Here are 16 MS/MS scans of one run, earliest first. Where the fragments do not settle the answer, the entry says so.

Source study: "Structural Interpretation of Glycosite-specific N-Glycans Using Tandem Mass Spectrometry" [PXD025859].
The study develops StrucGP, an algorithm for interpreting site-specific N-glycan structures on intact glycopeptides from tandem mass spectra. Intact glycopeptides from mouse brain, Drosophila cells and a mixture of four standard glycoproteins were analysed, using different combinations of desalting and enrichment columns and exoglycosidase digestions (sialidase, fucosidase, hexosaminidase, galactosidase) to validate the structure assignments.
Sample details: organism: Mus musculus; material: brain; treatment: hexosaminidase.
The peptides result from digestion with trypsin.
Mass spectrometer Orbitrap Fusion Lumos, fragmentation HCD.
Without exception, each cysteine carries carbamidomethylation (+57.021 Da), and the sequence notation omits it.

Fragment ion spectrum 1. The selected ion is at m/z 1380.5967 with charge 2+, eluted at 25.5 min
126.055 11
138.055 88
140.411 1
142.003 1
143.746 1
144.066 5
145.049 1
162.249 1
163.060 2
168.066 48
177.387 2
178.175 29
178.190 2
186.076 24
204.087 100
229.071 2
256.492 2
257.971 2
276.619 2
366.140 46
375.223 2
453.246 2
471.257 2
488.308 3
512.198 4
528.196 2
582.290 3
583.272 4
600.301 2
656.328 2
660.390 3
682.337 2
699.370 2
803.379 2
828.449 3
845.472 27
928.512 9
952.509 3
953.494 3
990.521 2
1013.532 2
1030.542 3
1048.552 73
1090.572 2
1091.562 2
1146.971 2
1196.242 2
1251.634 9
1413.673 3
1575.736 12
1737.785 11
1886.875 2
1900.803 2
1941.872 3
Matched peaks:
375.223  y3
488.308  y4
660.390  y6
471.257  b5
600.301  b6
699.370  b7
453.246  b5-18
582.290  b6-18
583.272  b6-17
682.337  b7-17
138.055  HexNAc fragment
144.066  HexNAc fragment
168.066  HexNAc-2H2O
186.076  HexNAc-H2O
204.087  HexNAc
366.140  HexHexNAc
512.198  HexHexNAcFuc
528.196  Hex2HexNAc
845.472  Y0
1048.552  Y1
1251.634  Y2
1413.673  Y3
1575.736  Y4
1737.785  Y5
Peptide: ANATIEVK plus an N-glycan near 1915 Da; its composition is open (confidence 90%)

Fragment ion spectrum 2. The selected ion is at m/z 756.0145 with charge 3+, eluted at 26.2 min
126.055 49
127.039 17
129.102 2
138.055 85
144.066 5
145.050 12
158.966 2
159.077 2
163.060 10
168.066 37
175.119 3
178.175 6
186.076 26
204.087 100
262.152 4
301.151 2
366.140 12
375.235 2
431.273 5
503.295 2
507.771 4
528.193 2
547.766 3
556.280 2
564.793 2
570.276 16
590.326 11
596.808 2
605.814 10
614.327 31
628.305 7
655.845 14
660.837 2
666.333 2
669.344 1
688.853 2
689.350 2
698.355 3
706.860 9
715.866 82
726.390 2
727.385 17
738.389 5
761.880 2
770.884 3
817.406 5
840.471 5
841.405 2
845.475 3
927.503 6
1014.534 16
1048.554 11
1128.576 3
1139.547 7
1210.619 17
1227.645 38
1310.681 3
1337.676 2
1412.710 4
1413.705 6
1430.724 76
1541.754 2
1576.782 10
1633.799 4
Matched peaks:
175.119  y1
262.152  y2
375.235  y3
503.295  y4
590.326  y5
727.385  y6
840.471  y7
927.503  y8
1014.534  y9
507.771  y9^2
1128.576  y10
564.793  y10^2
301.151  b3
556.280  y10-17^2
138.055  HexNAc fragment
144.066  HexNAc fragment
168.066  HexNAc-2H2O
186.076  HexNAc-H2O
204.087  HexNAc
366.140  HexHexNAc
528.193  Hex2HexNAc
614.327  Y0^2
715.866  Y1^2
817.406  Y2^2
1227.645  Y0
1430.724  Y1
1576.782  Y1+Fuc
1633.799  Y2
Peptide: VN(HexNAc2Hex3Fuc1)SSLHSQISR (confidence 90%)
Modified residues: an N-glycan of composition HexNAc2Hex3Fuc1 on N2
Chemical formula: C90H152N20O47
Theoretical neutral mass: 2265.0119 Da

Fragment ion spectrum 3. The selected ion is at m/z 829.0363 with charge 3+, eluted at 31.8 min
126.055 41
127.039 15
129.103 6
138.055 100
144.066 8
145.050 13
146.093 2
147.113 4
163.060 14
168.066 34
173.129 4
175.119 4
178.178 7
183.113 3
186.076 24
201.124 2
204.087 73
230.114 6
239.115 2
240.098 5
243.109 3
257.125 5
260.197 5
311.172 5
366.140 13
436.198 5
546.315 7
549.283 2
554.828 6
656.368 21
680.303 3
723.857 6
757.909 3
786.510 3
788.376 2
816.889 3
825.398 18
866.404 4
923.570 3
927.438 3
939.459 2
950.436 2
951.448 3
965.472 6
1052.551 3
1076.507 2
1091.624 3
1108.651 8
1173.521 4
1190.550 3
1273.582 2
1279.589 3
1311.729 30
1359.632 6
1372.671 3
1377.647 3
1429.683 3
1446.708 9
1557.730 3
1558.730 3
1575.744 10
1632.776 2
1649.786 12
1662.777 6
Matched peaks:
147.113  y1
260.197  y2
1076.507  y9
243.109  b2
129.103  y1-18
138.055  HexNAc fragment
144.066  HexNAc fragment
168.066  HexNAc-2H2O
186.076  HexNAc-H2O
204.087  HexNAc
366.140  HexHexNAc
723.857  Y0^2
825.398  Y1^2
1446.708  Y0
1649.786  Y1
Peptide: NQKDEINETDLK plus an N-glycan near 1038 Da; its composition is open (confidence 90%)

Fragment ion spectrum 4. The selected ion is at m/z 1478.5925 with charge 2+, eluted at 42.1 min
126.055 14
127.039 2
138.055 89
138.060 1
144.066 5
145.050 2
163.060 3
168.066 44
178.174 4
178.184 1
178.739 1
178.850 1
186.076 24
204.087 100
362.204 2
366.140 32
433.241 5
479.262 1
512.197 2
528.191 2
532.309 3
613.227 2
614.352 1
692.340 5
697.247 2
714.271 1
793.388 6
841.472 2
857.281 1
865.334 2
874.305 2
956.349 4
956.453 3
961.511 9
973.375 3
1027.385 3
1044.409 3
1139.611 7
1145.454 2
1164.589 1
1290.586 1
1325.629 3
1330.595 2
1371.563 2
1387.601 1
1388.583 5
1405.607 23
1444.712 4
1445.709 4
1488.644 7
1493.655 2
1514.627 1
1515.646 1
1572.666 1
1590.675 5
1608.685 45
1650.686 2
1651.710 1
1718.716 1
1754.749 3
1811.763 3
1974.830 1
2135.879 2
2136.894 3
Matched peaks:
362.204  y3
433.241  y4
532.309  y5
692.340  y6
793.388  y7
956.453  y8
1290.586  y11
613.227  b5
714.271  b6
874.305  b7
973.375  b8
1044.409  b9
1145.454  b10
697.247  b6-17
857.281  b7-17
956.349  b8-17
1027.385  b9-17
138.055  HexNAc fragment
144.066  HexNAc fragment
168.066  HexNAc-2H2O
186.076  HexNAc-H2O
204.087  HexNAc
366.140  HexHexNAc
512.197  HexHexNAcFuc
528.191  Hex2HexNAc
1405.607  Y0
1608.685  Y1
1754.749  Y1+Fuc
1811.763  Y2
2135.879  Y4
2136.894  Y4+i
Peptide: DYGNYTCVATNK with an N-glycan of about 1550 Da, composition not settled, taking the precursor as the M+1 isotope peak (confidence 90%)

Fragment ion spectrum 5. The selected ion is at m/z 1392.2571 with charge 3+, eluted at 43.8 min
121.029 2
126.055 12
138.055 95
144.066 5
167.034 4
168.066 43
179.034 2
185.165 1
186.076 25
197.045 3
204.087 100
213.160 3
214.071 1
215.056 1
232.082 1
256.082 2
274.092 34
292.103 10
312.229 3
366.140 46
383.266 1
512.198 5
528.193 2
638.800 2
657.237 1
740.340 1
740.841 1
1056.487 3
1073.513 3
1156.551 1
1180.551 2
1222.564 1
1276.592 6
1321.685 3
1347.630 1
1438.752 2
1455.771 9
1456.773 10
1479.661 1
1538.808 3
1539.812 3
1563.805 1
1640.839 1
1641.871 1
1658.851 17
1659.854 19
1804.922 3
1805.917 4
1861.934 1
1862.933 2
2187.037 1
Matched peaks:
1073.513  y10
213.160  b2
312.229  b3
383.266  b4
1056.487  y10-17
185.165  a2
138.055  HexNAc fragment
144.066  HexNAc fragment
168.066  HexNAc-2H2O
186.076  HexNAc-H2O
204.087  HexNAc
366.140  HexHexNAc
528.193  Hex2HexNAc
1455.771  Y0
1658.851  Y1
1861.934  Y2
1456.773  Y0+i
1659.854  Y1+i
1862.933  Y2+i
Peptide: VLVAPPSEEANTTK carrying about 2718 Da of N-glycan of unsettled composition, taking the precursor as the M+1 isotope peak (confidence 90%)

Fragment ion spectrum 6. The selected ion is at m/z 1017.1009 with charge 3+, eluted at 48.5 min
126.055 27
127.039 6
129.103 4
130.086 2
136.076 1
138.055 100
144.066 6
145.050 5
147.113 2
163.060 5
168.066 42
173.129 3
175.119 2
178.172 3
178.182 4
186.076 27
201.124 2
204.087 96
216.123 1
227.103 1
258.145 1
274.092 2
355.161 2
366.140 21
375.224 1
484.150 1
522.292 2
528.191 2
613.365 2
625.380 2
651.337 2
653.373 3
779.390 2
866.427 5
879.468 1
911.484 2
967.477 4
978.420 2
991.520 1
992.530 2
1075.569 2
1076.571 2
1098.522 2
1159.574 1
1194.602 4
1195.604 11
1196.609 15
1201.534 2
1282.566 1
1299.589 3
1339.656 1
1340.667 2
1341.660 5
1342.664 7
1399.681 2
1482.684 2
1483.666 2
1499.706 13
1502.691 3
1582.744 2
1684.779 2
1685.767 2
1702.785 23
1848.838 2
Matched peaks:
147.113  y1
375.224  y3
522.292  y4
651.337  y5
779.390  y6
866.427  y7
967.477  y8
1098.522  y9
1299.589  y11
201.124  b2
978.420  b9
129.103  y1-18
130.086  y1-17
258.145  y2-18
1282.566  y11-17
173.129  a2
138.055  HexNAc fragment
144.066  HexNAc fragment
168.066  HexNAc-2H2O
186.076  HexNAc-H2O
204.087  HexNAc
366.140  HexHexNAc
528.191  Hex2HexNAc
1499.706  Y0
1702.785  Y1
1848.838  Y1+Fuc
Peptide: SISNMTSQEFVEK with an N-glycan of about 1550 Da, composition not settled (confidence 90%)

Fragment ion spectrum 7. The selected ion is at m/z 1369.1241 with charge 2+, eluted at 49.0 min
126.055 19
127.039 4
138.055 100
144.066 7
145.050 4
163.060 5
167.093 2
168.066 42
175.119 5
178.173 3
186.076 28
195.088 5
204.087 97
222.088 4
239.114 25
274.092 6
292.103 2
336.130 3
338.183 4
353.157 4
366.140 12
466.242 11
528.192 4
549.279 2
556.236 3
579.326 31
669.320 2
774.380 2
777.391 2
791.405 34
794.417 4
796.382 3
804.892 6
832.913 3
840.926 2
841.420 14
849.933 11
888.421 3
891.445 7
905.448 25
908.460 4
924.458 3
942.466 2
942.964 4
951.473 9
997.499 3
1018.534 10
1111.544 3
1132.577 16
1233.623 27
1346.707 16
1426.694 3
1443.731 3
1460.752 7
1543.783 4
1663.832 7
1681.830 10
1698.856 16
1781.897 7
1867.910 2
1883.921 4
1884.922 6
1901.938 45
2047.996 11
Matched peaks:
175.119  y1
338.183  y2
579.326  y4
791.405  y6
905.448  y7
1018.534  y8
1132.577  y9
1346.707  y11
1460.752  y12
239.114  b2
353.157  b3
466.242  b4
794.417  b7
908.460  b8
1233.623  b11
774.380  y6-17
888.421  y7-17
1443.731  y12-17
336.130  b3-17
549.279  b5-18
777.391  b7-17
138.055  HexNAc fragment
144.066  HexNAc fragment
168.066  HexNAc-2H2O
186.076  HexNAc-H2O
204.087  HexNAc
366.140  HexHexNAc
528.192  Hex2HexNAc
849.933  Y0^2
951.473  Y1^2
1698.856  Y0
1901.938  Y1
2047.996  Y1+Fuc
Peptide: THNLTNLNPDLQYR with an N-glycan of about 1038 Da, composition not settled (confidence 90%)

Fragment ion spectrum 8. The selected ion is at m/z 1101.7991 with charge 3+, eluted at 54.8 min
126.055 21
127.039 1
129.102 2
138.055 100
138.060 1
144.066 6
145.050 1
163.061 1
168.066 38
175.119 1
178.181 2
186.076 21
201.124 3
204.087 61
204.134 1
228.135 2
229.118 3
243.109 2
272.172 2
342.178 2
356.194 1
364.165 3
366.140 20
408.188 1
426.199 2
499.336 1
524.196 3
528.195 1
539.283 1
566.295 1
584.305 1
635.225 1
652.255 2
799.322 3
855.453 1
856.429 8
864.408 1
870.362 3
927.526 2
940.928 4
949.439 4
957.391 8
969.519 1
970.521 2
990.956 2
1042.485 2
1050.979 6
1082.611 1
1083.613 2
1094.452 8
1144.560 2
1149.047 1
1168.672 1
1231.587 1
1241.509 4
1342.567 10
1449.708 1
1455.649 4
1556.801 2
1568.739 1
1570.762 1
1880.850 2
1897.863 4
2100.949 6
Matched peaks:
204.134  y2
364.165  y3
524.196  y4
652.255  y5
799.322  y6
870.362  y7
957.391  y8
1094.452  y9
1241.509  y10
1342.567  y11
1455.649  y12
1568.739  y13
129.102  y1-18
635.225  y5-17
426.199  b5-17
539.283  b6-17
138.055  HexNAc fragment
144.066  HexNAc fragment
168.066  HexNAc-2H2O
186.076  HexNAc-H2O
204.087  HexNAc
366.140  HexHexNAc
528.195  Hex2HexNAc
949.439  Y0^2
1050.979  Y1^2
1897.863  Y0
2100.949  Y1
Peptide: GNGTLITFHSAFQCCGK, glycosylated (about 1404 Da of glycan, composition uncertain), taking the precursor as the M+2 isotope peak (confidence 90%)

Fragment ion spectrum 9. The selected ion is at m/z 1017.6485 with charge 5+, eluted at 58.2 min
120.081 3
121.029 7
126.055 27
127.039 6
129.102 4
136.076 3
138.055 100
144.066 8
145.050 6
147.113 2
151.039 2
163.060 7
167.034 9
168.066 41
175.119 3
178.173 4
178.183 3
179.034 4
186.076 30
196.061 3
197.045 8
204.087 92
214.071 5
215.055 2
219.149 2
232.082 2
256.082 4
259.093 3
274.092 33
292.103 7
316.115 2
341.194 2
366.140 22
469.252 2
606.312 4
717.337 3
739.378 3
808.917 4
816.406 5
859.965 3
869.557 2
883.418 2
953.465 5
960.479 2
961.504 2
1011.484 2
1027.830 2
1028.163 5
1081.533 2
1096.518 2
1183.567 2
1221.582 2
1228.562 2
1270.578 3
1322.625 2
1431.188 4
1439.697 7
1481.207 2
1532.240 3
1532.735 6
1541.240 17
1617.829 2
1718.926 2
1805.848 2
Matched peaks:
147.113  y1
341.194  y3
469.252  y4
606.312  y5
961.504  y8
1221.582  y10
1322.625  y11
717.337  b6
816.406  b7
953.465  b8
1081.533  b10
129.102  y1-18
219.149  a2
138.055  HexNAc fragment
144.066  HexNAc fragment
168.066  HexNAc-2H2O
186.076  HexNAc-H2O
204.087  HexNAc
274.092  NeuAc-H2O
292.103  NeuAc
366.140  HexHexNAc
1027.830  Y1^3
1439.697  Y0^2
1541.240  Y1^2
120.081  immonium F
1028.163  Y1^3+i
Peptide: VFFGEHVHGATINFTMENQIHQHGK carrying about 2206 Da of N-glycan of unsettled composition (confidence 90%)

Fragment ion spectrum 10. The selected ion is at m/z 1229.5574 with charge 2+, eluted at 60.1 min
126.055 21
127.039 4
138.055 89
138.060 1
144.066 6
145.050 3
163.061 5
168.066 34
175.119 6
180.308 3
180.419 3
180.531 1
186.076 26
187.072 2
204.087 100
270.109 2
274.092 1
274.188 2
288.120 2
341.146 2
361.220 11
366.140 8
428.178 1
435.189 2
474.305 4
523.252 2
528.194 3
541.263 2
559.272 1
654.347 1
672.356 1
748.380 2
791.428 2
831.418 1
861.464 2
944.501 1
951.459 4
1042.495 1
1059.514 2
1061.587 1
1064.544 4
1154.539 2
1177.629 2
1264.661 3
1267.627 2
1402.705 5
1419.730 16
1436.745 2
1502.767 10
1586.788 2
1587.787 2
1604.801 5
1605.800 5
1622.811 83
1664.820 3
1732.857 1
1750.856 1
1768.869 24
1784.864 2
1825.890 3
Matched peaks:
175.119  y1
274.188  y2
361.220  y3
474.305  y4
748.380  y6
861.464  y7
1061.587  y9
187.072  b2
288.120  b3
559.272  b6
672.356  b7
1059.514  b10
270.109  b3-18
341.146  b4-18
428.178  b5-18
541.263  b6-18
654.347  b7-18
1042.495  b10-17
138.055  HexNAc fragment
144.066  HexNAc fragment
168.066  HexNAc-2H2O
186.076  HexNAc-H2O
204.087  HexNAc
366.140  HexHexNAc
528.194  Hex2HexNAc
1419.730  Y0
1622.811  Y1
1768.869  Y1+Fuc
1825.890  Y2
Peptide: GETASLLCN(HexNAc2Hex3Fuc1)ISVR (confidence 90%)
Modified residues: an N-glycan of composition HexNAc2Hex3Fuc1 on N9
Chemical formula: C98H168N20O50S
Theoretical neutral mass: 2457.0939 Da

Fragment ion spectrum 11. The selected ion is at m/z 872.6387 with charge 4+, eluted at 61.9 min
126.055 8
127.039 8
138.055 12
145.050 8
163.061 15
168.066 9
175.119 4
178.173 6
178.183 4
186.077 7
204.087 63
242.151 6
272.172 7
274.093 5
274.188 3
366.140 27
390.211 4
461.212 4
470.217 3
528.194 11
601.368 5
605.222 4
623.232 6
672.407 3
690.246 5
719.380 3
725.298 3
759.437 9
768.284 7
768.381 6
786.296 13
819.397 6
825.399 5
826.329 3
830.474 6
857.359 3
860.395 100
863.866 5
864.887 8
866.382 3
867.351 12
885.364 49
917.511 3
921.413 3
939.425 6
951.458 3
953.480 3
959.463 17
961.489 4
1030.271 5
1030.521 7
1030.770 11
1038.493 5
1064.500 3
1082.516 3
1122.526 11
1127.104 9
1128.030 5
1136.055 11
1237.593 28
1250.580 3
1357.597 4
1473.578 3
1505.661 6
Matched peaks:
175.119  y1
274.188  y2
601.368  y5
672.407  y6
759.437  y7
830.474  y8
917.511  y9
725.298  b6
939.425  b8
1038.493  b9
921.413  b8-18
138.055  HexNAc fragment
168.066  HexNAc-2H2O
186.077  HexNAc-H2O
204.087  HexNAc
366.140  HexHexNAc
528.194  Hex2HexNAc
825.399  Y1^3
1136.055  Y0^2
1237.593  Y1^2
Peptide: YTCTAQTIVDNSSASADLVVR with an N-glycan of about 1216 Da, composition not settled (confidence 90%)

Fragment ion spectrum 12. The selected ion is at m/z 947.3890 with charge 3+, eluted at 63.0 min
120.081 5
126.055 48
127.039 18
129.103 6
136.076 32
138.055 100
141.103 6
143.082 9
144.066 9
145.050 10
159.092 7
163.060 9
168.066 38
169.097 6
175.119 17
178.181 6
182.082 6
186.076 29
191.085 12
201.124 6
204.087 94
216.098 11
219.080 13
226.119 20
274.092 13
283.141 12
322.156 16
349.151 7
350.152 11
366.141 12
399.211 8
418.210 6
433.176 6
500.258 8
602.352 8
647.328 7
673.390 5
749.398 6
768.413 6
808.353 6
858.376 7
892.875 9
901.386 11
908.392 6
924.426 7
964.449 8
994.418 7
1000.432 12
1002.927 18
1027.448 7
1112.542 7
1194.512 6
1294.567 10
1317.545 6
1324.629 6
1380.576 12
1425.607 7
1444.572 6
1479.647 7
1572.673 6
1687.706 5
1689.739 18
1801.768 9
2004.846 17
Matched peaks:
175.119  y1
399.211  y3
500.258  y4
647.328  y5
219.080  b2
433.176  b4
191.085  a2
138.055  HexNAc fragment
144.066  HexNAc fragment
168.066  HexNAc-2H2O
186.076  HexNAc-H2O
204.087  HexNAc
366.141  HexHexNAc
901.386  Y0^2
1002.927  Y1^2
1801.768  Y0
2004.846  Y1
216.098  internal NT
120.081  immonium F
Peptide: SMVDFMNTDNFTSHR, glycosylated (about 1038 Da of glycan, composition uncertain) (confidence 90%)

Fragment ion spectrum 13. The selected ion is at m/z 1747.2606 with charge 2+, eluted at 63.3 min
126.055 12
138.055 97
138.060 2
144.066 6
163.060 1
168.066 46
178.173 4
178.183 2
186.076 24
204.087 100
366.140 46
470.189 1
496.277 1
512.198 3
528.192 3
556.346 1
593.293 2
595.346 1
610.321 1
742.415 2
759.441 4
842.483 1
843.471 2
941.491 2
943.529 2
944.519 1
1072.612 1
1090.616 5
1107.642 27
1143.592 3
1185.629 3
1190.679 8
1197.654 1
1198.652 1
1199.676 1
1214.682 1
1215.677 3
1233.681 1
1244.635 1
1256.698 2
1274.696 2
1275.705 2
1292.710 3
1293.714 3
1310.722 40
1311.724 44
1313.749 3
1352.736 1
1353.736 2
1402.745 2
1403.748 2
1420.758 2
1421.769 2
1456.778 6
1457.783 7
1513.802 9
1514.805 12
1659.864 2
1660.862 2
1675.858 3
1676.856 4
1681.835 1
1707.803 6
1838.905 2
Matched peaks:
496.277  y4
610.321  y5
759.441  b7
593.293  y5-17
595.346  b6-17
742.415  b7-17
842.483  b8-18
843.471  b8-17
943.529  b9-18
944.519  b9-17
138.055  HexNAc fragment
144.066  HexNAc fragment
168.066  HexNAc-2H2O
186.076  HexNAc-H2O
204.087  HexNAc
366.140  HexHexNAc
512.198  HexHexNAcFuc
528.192  Hex2HexNAc
1107.642  Y0
1310.722  Y1
1456.778  Y1+Fuc
1513.802  Y2
1659.864  Y2+Fuc
1675.858  Y3
1311.724  Y1+i
1457.783  Y1+Fuc+i
1514.805  Y2+i
1660.862  Y2+Fuc+i
1676.856  Y3+i
Peptide: VLTLANFTTK, glycosylated (about 2385 Da of glycan, composition uncertain), taking the precursor as the M+1 isotope peak (confidence 90%)

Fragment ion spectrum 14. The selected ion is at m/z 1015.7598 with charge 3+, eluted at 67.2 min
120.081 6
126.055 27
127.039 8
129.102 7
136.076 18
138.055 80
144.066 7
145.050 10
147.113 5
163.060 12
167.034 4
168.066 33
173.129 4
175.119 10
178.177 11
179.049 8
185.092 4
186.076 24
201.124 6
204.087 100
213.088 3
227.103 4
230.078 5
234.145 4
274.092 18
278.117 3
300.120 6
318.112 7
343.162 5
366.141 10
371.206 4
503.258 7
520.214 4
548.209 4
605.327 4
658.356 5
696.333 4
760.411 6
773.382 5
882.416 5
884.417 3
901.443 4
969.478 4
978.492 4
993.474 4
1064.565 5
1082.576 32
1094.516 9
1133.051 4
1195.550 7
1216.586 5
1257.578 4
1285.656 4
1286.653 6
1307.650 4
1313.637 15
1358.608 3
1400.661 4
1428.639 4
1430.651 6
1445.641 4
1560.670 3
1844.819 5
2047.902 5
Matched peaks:
175.119  y1
605.327  y5
993.474  y8
1094.516  y9
1257.578  y10
1428.639  y12
318.112  b3
138.055  HexNAc fragment
144.066  HexNAc fragment
168.066  HexNAc-2H2O
186.076  HexNAc-H2O
204.087  HexNAc
366.141  HexHexNAc
1844.819  Y0
2047.902  Y1
173.129  internal VT-28
201.124  internal VT
136.076  immonium Y
Peptide: DAMVGNYTCEVTELSR with an N-glycan of about 1200 Da, composition not settled (confidence 90%)

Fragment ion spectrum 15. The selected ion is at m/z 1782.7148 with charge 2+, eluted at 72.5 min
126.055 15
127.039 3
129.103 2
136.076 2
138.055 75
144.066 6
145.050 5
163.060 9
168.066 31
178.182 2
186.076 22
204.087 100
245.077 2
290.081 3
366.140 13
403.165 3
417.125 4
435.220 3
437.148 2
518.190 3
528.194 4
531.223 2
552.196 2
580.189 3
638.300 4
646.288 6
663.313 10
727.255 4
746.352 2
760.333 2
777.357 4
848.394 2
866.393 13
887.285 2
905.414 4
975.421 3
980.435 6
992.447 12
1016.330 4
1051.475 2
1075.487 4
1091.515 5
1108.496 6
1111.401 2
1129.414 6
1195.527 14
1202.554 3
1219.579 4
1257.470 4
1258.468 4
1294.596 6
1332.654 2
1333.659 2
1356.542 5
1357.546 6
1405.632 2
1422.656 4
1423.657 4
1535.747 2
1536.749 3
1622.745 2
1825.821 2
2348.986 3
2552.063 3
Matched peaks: nothing assigned
Peptide: unidentified

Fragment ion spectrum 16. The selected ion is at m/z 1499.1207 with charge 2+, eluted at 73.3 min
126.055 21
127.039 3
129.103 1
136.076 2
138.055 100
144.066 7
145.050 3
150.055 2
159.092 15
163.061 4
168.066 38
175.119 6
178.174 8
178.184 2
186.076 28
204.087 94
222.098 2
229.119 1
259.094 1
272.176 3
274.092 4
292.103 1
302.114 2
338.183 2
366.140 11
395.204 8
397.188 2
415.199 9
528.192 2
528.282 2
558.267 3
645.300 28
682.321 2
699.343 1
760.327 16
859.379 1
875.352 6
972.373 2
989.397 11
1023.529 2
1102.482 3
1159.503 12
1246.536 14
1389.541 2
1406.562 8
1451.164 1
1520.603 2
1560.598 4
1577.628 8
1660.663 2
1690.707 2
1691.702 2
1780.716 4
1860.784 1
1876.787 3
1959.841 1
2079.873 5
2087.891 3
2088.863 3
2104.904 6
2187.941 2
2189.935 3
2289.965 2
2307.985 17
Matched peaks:
175.119  y1
338.183  y2
395.204  y3
558.267  y4
645.300  y5
760.327  y6
875.352  y7
989.397  y8
1102.482  y9
1159.503  y10
1246.536  y11
1406.562  y12
1520.603  y13
1577.628  y14
1690.707  y15
1876.787  y16
229.119  b2
415.199  b3
528.282  b4
699.343  b6
859.379  b7
972.373  y8-17
1389.541  y12-17
1560.598  y14-17
397.188  b3-18
682.321  b6-17
138.055  HexNAc fragment
144.066  HexNAc fragment
168.066  HexNAc-2H2O
186.076  HexNAc-H2O
204.087  HexNAc
366.140  HexHexNAc
528.192  Hex2HexNAc
2104.904  Y0
2307.985  Y1
302.114  internal DW
136.076  immonium Y
159.092  immonium W
1691.702  y15+i
Peptide: LDWLGNCSGLNDDSYGYR with an N-glycan of about 892 Da, composition not settled (confidence 90%)